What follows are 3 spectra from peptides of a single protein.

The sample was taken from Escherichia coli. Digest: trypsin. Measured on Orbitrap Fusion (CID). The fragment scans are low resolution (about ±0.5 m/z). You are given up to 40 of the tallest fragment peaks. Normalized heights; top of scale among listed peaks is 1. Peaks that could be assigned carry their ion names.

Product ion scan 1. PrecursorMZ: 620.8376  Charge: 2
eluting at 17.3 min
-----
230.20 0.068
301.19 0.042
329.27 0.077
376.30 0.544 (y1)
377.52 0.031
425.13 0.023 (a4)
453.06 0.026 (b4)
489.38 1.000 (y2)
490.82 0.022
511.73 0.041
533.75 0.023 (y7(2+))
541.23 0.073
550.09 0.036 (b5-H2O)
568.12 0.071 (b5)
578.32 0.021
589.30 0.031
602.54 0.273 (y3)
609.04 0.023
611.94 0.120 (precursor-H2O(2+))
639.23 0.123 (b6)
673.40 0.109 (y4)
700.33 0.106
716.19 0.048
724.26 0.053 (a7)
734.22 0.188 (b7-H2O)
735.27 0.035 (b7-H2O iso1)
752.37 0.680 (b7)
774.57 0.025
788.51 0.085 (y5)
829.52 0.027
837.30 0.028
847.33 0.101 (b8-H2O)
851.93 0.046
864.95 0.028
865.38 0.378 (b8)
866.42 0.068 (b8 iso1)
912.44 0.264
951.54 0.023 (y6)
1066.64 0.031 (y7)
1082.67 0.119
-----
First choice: SSDYDAIIK[+229.1629]
Assignment confidence: 0.99

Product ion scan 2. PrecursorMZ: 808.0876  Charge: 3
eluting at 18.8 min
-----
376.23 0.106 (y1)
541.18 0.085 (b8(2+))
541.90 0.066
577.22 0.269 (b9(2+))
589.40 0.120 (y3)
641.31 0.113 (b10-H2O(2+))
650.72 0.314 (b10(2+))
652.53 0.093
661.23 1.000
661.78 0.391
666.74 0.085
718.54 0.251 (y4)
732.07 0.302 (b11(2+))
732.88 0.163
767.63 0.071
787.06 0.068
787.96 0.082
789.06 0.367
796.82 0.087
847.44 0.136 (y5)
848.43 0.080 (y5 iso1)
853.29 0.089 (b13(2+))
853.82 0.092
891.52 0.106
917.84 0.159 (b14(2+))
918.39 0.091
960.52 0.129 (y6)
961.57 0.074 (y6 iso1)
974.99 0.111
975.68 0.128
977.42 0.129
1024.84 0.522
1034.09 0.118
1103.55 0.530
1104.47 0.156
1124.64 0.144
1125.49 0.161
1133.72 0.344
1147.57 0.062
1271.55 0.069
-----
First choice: [+229.1629]-GENSHQQAAFYIEENVK[+229.1629]
Assignment confidence: 0.99

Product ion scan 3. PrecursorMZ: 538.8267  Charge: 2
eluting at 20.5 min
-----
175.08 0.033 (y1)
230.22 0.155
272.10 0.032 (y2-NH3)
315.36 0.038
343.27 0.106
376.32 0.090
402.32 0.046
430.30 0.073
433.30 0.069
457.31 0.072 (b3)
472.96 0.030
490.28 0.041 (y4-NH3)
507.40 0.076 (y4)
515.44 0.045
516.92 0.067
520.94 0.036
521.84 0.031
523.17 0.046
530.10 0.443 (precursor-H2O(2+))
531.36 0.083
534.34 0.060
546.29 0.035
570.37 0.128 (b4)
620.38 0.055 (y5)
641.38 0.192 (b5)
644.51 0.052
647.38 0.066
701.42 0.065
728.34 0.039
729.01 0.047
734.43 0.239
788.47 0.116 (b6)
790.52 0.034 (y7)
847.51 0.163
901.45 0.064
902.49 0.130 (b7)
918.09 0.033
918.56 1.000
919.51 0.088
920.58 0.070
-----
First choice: [+229.1629]-GGIIAFNR
Assignment confidence: 0.99

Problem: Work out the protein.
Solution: Bifunctional purine biosynthesis protein PurH (purH, Q8X611).

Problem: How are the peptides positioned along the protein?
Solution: SSDYDAIIK (150-158), GENSHQQAAFYIEENVK (229-245), GGIIAFNR (317-324).

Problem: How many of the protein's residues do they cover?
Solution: Residues covered: 34; residues in the protein: 529; coverage: 6%.